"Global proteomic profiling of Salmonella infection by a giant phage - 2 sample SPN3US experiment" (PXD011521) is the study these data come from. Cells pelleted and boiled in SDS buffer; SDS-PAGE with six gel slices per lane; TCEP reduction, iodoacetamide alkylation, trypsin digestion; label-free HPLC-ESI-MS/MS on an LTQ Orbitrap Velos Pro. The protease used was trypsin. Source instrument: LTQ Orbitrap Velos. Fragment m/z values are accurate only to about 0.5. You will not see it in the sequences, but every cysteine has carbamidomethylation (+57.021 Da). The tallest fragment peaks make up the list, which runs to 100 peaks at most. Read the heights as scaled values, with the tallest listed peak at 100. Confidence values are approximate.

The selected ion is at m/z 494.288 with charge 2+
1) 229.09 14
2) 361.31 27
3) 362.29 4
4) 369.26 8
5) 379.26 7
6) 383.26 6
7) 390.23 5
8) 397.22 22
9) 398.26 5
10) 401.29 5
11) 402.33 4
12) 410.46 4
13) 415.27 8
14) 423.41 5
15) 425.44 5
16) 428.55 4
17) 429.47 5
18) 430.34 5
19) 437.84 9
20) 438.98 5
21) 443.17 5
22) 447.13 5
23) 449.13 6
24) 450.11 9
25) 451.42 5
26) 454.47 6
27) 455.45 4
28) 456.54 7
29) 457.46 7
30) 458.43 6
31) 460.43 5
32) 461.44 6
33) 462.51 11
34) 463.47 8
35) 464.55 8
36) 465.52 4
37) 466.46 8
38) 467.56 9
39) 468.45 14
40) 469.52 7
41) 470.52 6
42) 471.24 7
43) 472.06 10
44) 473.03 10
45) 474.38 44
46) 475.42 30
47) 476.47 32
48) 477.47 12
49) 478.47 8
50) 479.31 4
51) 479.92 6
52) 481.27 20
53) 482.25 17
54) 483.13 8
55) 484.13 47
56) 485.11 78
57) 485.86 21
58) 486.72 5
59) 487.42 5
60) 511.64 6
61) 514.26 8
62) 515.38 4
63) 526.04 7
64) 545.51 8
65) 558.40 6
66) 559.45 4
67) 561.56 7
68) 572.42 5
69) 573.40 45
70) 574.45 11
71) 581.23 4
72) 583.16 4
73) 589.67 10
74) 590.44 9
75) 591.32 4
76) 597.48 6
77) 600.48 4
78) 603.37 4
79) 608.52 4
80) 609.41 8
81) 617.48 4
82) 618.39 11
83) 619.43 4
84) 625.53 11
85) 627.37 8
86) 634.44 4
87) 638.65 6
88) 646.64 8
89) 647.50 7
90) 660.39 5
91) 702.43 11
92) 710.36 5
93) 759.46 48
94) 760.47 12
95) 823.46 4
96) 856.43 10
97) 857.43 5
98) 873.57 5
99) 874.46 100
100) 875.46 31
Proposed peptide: IDGQ(deam)VITIK (confidence 0.98)
Formula: C44H78N10O15
Calculated monoisotopic mass: 986.5648 Da
Backbone bonds with an ion: 6 of 8
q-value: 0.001
Interpreted peaks:
m/z 229.09: b2
m/z 361.31: y3
m/z 362.29: y3 13C
m/z 397.22: b4-H2O
m/z 398.26: b4-H2O 13C
m/z 415.27: b4
m/z 437.84: y8++
m/z 474.38: y4
m/z 485.11: precursor-H2O++
m/z 514.26: b5
m/z 573.40: y5
m/z 574.45: y5 13C
m/z 609.41: b6-H2O
m/z 627.37: b6
m/z 702.43: y6
m/z 710.36: b7-H2O
m/z 759.46: y7
m/z 760.47: y7 13C
m/z 823.46: b8-H2O
m/z 856.43: y8-H2O
m/z 874.46: y8
m/z 875.46: y8 13C